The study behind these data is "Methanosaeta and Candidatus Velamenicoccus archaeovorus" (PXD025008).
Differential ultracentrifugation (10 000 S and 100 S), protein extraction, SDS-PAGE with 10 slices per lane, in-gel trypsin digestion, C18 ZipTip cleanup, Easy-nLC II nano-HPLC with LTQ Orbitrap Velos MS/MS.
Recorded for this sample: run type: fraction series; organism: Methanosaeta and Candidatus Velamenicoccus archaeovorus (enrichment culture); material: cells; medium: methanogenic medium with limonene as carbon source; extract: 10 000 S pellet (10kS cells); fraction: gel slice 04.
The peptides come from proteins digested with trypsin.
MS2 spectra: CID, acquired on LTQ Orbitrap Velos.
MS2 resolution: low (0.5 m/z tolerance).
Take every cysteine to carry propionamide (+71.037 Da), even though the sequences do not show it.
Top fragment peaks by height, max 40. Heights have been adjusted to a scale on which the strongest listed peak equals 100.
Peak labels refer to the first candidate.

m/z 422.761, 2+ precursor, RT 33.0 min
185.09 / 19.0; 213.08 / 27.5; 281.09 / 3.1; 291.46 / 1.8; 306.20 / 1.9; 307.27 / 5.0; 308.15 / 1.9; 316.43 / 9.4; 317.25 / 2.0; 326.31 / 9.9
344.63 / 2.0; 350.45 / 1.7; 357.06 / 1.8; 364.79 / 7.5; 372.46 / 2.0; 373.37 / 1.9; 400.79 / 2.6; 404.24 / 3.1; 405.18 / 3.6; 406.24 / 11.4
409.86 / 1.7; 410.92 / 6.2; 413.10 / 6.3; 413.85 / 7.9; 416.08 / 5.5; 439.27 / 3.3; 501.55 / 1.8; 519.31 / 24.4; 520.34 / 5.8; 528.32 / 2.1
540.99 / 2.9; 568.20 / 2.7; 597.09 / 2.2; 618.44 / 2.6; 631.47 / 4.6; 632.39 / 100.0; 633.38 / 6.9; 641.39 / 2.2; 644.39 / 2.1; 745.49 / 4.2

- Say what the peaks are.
  406.24 y4
519.31 y5 +L
632.39 y6 +I
745.49 y7 +L
213.08 b2 +VL
326.31 b3 +I
439.27 b4 +L
641.39 b6 +SD
185.09 a2
413.85 precursor-H2O^2+
520.34 y5 isotope
633.38 y6 isotope

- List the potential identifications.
  VLILSDGK (99%)

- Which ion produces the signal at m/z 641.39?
  That's b6 at m/z 641.39, in other words the first 6 residues (VLILSD), charge 1+.

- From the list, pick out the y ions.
  y4, y5, y6 and y7.